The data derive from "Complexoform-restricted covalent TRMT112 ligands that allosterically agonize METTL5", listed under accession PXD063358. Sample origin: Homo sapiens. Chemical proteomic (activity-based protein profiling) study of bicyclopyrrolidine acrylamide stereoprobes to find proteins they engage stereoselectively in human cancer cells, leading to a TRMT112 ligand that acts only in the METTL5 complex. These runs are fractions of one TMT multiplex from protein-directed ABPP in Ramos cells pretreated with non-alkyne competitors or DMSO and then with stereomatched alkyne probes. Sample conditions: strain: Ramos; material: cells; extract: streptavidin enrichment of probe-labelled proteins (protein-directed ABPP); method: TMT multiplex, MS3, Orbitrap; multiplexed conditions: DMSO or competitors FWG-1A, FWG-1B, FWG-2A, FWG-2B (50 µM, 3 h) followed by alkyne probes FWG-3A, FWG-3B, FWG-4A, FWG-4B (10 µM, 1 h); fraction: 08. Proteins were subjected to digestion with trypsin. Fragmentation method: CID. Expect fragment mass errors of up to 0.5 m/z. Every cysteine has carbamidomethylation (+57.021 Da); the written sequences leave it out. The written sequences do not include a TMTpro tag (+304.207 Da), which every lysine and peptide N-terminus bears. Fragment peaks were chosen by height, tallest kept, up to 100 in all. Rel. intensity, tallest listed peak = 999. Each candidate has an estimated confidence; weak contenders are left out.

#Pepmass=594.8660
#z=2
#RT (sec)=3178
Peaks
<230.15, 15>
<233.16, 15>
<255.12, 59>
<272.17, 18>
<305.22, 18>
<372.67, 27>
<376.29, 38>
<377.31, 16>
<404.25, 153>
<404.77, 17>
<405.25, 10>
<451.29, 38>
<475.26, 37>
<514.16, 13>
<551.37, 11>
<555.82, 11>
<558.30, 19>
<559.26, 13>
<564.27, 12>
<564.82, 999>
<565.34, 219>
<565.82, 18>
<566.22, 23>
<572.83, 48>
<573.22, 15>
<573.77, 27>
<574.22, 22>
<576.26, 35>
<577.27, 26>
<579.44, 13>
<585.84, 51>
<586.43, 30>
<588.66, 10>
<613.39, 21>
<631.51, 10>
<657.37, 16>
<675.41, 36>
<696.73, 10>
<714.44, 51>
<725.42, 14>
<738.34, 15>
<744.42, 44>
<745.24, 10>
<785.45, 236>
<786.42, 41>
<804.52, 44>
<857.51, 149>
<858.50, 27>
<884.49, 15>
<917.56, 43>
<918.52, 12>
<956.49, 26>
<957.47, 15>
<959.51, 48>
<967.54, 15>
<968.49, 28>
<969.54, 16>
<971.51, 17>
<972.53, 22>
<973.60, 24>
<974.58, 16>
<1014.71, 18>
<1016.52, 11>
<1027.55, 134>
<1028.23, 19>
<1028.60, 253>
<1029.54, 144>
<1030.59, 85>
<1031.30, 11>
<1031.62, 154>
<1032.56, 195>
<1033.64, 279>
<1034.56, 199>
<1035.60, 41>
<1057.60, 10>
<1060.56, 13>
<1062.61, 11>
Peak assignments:
* 613.39 = y5
* 376.29 = b1 +A
* 576.26 = b3 +TV
* 675.41 = b4 +V
* 804.52 = b5 +E
* 917.56 = b6 +I
* 255.12 = y2-17
* 918.52 = b6 iso1
Sequences that fit:
1. ATVVEIPR	75%
2. AVTVEIPR	15%
The order of two neighbouring residues is in doubt.